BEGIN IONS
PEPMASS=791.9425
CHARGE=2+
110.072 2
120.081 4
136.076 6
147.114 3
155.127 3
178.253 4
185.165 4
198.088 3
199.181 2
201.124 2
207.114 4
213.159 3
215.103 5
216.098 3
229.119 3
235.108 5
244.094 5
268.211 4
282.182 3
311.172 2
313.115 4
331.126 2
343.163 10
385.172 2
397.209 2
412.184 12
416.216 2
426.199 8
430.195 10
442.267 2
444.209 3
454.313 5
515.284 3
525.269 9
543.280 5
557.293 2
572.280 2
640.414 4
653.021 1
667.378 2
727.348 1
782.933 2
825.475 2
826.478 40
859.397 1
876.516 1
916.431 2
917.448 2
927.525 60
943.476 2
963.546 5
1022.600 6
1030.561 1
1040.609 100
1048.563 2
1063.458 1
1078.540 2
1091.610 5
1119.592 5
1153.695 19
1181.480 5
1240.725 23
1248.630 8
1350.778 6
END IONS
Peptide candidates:
#1 VDQSILTGESVSVIK(+8) (confidence 99%)
Modified residues: a heavy SILAC label on K15
Elemental formula: C62[13C]6H119N15[15N]2O25
Precursor error: -0.0 ppm
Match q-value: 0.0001
Neutral mass: 1581.870 Da
Ions assigned: {"155.127": "y1", "185.165": "internal VI-CO", "198.088": "internal QS-H2O", "201.124": "internal SI", "213.159": "internal VI", "215.103": "b2", "216.098": "internal QS", "244.094": "internal DQ", "268.211": "y2", "313.115": "internal DQS-H2O", "331.126": "internal DQS", "343.163": "b3", "412.184": "b4-H2O", "430.195": "b4", "442.267": "internal QSIL", "444.209": "internal DQSI", "454.313": "y4", "515.284": "a5", "525.269": "b5-H2O", "543.280": "b5", "640.414": "y6", "782.933": "parent-H2O(2+)", "826.478": "y8", "927.525": "y9", "943.476": "b9", "1022.600": "y10-H2O", "1040.609": "y10", "1153.695": "y11", "1240.725": "y12", "1350.778": "y13-H2O"}

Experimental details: The sample originates from Homo sapiens. Conditions of this sample: strain: Jurkat T cells with heavy-labelled Raji B cells; material: PD-1-OST affinity-purified complexes from cell lysate; extract: Strep-Tactin affinity purification. Enzyme used for proteolysis: trypsin. Run on Orbitrap Fusion Lumos. Where isotope peaks gave a fragment's charge, it was converted to its singly charged m/z.